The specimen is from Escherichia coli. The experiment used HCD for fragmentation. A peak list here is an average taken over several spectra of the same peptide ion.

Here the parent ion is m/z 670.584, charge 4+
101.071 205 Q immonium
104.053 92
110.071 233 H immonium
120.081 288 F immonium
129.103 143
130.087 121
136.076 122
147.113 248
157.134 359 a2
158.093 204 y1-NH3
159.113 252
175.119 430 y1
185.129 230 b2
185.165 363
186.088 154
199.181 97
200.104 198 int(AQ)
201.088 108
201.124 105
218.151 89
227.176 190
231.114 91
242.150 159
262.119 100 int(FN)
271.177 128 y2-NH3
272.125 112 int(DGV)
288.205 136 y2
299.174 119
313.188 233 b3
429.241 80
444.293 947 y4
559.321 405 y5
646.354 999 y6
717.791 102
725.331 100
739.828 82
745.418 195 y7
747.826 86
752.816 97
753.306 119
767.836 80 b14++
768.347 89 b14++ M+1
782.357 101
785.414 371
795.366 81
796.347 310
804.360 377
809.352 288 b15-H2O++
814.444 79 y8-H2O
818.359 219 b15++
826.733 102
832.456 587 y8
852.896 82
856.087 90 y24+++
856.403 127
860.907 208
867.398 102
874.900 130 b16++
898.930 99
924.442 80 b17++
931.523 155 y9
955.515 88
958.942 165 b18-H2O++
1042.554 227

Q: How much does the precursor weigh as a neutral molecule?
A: The m/z less the proton mass (1.00728), all multiplied by 4, is 2678.307 Da.

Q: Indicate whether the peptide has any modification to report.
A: Yes, list a potassium ion in place of a proton on E9.

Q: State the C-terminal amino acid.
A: Arginine, R.

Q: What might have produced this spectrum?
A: IAQFNVVSEAHNEGTIVSVSDGVIR plus a potassium ion in place of a proton (+37.956 Da), site not determined
Match confidence: high, 99%
Not ruled out: n/a

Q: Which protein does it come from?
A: ATP synthase subunit alpha (atpA, P0ABB0), residues 16 to 40.